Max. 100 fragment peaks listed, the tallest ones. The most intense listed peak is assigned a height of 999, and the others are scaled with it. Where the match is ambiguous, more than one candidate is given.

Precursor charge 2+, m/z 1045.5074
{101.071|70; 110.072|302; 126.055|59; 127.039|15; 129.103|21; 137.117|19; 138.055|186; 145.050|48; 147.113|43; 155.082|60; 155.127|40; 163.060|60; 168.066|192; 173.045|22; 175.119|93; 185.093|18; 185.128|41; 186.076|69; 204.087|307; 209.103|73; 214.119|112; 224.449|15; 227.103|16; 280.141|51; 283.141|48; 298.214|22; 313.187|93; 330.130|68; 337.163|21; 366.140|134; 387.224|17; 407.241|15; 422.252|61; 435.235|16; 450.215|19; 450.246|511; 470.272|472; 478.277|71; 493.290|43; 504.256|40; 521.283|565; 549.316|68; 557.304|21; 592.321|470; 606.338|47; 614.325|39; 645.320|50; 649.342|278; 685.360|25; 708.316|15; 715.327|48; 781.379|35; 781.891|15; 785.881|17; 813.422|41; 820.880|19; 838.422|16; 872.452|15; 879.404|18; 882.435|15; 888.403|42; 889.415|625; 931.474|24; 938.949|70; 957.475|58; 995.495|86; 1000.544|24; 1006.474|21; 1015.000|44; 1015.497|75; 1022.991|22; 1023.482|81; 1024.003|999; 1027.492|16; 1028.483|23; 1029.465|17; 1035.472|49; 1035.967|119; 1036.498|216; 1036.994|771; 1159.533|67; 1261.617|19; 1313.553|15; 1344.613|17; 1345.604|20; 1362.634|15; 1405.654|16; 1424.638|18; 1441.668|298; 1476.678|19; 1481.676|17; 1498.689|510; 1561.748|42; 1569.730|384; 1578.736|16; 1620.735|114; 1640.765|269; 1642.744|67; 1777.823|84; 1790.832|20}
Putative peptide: (carb)-GLVHAAGPGQDSGSQAGSPPTR [almost certain, 99%]
PTMs: carbamylation on the N-terminus | Elemental formula: C85H136N30O32 | Calculated mass: 2088.9937 Da | Explained intensity: 66% | Cleavages seen: 16 of 21 | Species: Homo sapiens | Observed mass: 2089.000 Da | Residues the ladder does not order: G9-Q10, D11-S12, G13-S14, P19-T21
Fragment matches:
precursor-NH3^2: 1036.994
y19^2: 889.415
b5: 521.283
b4: 450.246
y16: 1498.689
y4: 470.272
b6: 592.321
y17: 1569.730
imm H: 110.072
y15: 1441.668
b7: 649.342
y18: 1640.765
precursor-H2O^2: 1036.498
b18: 1620.735
b2: 214.119
y1: 175.119
b3: 313.187
y21^2: 995.495
y19: 1777.823
internal HA: 209.103
imm Q: 101.071
y20^2: 938.949
y12: 1159.533
a4: 422.252
internal GP: 155.082
y10: 957.475
internal HAA: 280.141
internal PGQ: 283.141
a5: 493.290
y8: 813.422
y6: 614.325
y7: 685.360
b10: 931.474
b11-H2O: 1028.483
y5: 557.304
internal HAAG: 337.163
y18^2: 820.880
b16: 1476.678
y15-NH3: 1424.638
internal SP: 185.093
y14: 1344.613
b15: 1405.654
y9-H2O: 882.435

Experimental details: The sample derives from Homo sapiens. Sample details: material: cells; strain: 143B.TK- and its rho0 derivative (mixed); method: SILAC labelling, Q Exactive; silac mix: rho0 cells versus parental 143B.TK- cells. Digested with trypsin. Fragmented using HCD.